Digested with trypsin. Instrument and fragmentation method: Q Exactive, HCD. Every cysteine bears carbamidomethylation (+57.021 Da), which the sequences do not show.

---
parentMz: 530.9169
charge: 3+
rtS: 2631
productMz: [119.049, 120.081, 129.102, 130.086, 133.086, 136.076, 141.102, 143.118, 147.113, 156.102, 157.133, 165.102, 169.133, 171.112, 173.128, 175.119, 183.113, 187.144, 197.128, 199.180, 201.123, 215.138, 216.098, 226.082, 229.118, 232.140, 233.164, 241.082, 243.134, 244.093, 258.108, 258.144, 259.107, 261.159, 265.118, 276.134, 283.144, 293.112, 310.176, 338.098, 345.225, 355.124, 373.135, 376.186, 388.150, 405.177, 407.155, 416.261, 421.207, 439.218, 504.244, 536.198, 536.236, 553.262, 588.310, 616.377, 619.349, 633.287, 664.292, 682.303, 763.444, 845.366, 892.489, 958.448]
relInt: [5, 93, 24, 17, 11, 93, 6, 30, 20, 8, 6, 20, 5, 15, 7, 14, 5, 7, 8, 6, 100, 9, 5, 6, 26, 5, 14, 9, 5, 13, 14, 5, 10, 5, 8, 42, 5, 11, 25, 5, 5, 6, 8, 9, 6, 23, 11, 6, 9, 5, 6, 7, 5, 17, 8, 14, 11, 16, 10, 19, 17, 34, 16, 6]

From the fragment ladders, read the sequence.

The precursor ion (m/z 530.9169, charge 3+) has a neutral mass of 1589.729 Da.

In the y series, reading runs from the C-terminus and begins at water plus a proton (19.018):
y1 147.113: +128.095 = K
y2 310.176: +163.063 = Y
y3 439.218: +129.042 = E
y4 553.262: +114.044 = N
y5 682.303: +129.041 = E
y6 845.366: +163.063 = Y
y7 958.448: +113.082 = L/I
From the final y ion to the whole peptide (MH+): 632.29 = an unread stretch

b fragments, read from the N-terminus, starting with one proton (1.007):
b2 229.118: +228.111 = a gap, perhaps D + L/I, or E + V, or M + P
b3 376.186: +147.068 = F
b4 504.244: +128.058 = Q
b5 633.287: +129.043 = E

These steps get as far as <gap 228.111>FQELYENEYK, leaving the gaps open. L = Leu or Ile.

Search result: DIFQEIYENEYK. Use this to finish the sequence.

228.111 Da is DI, whose residues add up to 228.111.
Its calculated mass is 1589.725 Da, and the precursor gives 1589.729.

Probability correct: 0.99
Interpreted peaks:
y1: 147.113
y2: 310.176
y3: 439.218
y4: 553.262
y5: 682.303
y6: 845.366
y7: 958.448
b2: 229.118
b3: 376.186
b4: 504.244
b5: 633.287
y1-H2O: 129.102
y1-NH3: 130.086
y3-H2O: 421.207
y4-NH3: 536.236
y5-H2O: 664.292
a2: 201.123
internal EI-CO: 215.138
internal EN-CO: 216.098
internal EN-H2O: 226.082
internal IF-CO: 233.164
internal EI: 243.134
internal EN: 244.093
internal QE: 258.108
internal IF: 261.159
internal YE-CO: 265.118
internal FQ: 276.134
internal YE: 293.112
internal ENE-H2O: 355.124
internal ENE: 373.135
internal FQE: 405.177
internal YEN: 407.155
internal YENE: 536.198
F immonium: 120.081
Y immonium: 136.076